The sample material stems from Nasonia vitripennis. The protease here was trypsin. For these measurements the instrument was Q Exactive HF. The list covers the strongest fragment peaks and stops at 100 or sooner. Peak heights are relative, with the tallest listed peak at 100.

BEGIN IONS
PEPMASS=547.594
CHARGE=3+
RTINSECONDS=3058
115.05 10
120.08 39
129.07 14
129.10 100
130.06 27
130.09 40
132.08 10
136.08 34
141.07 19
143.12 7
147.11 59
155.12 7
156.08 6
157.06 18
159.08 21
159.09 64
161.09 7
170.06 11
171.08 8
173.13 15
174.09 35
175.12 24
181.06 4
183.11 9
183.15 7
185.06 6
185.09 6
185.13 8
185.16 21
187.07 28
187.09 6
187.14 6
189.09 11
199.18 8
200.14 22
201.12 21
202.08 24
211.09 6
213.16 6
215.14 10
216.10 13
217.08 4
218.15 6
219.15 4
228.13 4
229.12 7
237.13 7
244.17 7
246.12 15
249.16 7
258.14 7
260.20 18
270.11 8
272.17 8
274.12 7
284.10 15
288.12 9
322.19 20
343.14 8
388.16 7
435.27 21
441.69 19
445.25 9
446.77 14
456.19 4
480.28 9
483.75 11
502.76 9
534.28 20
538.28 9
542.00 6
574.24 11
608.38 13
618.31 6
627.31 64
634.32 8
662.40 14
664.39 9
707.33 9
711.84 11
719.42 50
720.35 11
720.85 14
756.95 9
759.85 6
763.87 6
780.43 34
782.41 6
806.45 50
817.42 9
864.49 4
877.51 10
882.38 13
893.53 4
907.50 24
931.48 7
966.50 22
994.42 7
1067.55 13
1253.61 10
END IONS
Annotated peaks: 147.11 = y1; 260.20 = y2; 480.28 = y4; 608.38 = y5; 780.43 = y7; 966.50 = y8; 483.75 = y8++; 1067.55 = y9; 534.28 = y9++; 1253.61 = y11; 627.31 = y11++; 720.35 = y12++; 763.87 = y13++; 202.08 = b2; 388.16 = b3; 129.10 = y1-H2O; 130.09 = y1-NH3; 618.31 = y11-H2O++; 711.84 = y12-NH3++; 185.06 = b2-NH3; 174.09 = a2; 136.08 = immonium Y; 159.09 = immonium W; 720.85 = y12++ isotope
First choice: NSWGETWGDKGYIK
Match confidence: 99%
Other candidates: none
Chemical formula: C75H105N19O23; Explained intensity: 41%; Bond coverage: 10 of 13; Species: Nasonia vitripennis; Order not shown by the fragments: G4-E5, G8-D9, G11-Y12
Another precursor seems to contribute: ADTSGNLIFR [z=2] - 175.12 = y1; 187.07 = b2; 288.12 = b3; 322.19 = y2; 435.27 = y3; 662.40 = y5; 719.42 = y6; 806.45 = y7; 907.50 = y8